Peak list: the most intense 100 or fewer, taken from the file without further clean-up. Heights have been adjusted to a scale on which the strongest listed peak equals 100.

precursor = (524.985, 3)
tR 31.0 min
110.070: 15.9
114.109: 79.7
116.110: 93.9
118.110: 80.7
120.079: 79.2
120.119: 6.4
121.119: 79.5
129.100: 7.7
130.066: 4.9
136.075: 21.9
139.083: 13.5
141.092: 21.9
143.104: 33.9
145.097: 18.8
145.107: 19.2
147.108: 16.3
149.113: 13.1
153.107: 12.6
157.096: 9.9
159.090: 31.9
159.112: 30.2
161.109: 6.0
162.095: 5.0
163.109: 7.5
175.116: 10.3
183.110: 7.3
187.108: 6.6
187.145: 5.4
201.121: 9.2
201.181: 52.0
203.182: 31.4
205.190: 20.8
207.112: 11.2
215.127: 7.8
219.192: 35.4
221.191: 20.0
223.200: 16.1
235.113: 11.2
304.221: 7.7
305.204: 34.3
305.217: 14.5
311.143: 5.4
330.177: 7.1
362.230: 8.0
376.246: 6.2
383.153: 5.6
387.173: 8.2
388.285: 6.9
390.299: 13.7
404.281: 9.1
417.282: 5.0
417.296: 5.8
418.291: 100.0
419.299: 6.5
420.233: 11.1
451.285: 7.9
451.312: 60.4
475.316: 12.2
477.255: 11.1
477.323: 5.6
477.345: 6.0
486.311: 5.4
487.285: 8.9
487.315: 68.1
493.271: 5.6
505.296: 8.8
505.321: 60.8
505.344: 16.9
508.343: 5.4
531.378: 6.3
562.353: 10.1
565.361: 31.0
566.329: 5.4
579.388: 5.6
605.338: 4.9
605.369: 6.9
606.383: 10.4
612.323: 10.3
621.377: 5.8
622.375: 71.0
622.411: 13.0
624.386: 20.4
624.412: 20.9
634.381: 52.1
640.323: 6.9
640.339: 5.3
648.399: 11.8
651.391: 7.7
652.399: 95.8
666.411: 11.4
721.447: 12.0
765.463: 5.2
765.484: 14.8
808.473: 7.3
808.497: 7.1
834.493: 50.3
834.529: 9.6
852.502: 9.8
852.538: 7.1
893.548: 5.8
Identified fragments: 114.109 is reporter; 116.110 is reporter; 118.110 is reporter; 120.119 is reporter; 121.119 is reporter; 129.100 is int(VG-CO); 157.096 is int(VG); 183.110 is int(IS-H2O); 201.121 is int(IS); 390.299 is a1; 418.291 is b1; 419.299 is b1 isotope; 451.312 is y1; 477.323 is a2; 487.315 is b2-H2O; 505.321 is b2; 565.361 is y2; 622.375 is y3; 634.381 is b3-H2O; 721.447 is y4; 765.463 is b4; 808.473 is y5; 834.493 is b5-H2O; 852.502 is b5
Call: [iTRAQ8plex]-LSFISVGNK[iTRAQ8plex]
Estimated confidence: 0.99
Close rivals: none
Modified residues: an iTRAQ 8-plex tag on the N-terminus and an iTRAQ 8-plex tag on K9 | Molecular formula: C58[13C]14H121N17[15N]2O19 | Explained intensity: 46% | Protein match: Unconventional myosin-VI (MYO6, A0ABI7XDY8) | Observed mass: 1571.933 Da | Residues whose order the peaks leave open: F3-I4

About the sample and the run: The biological material was derived from Felis catus. Sample details: time: 7 days post-infection. Protease used: trypsin. Note that the instrument was TripleTOF 5600.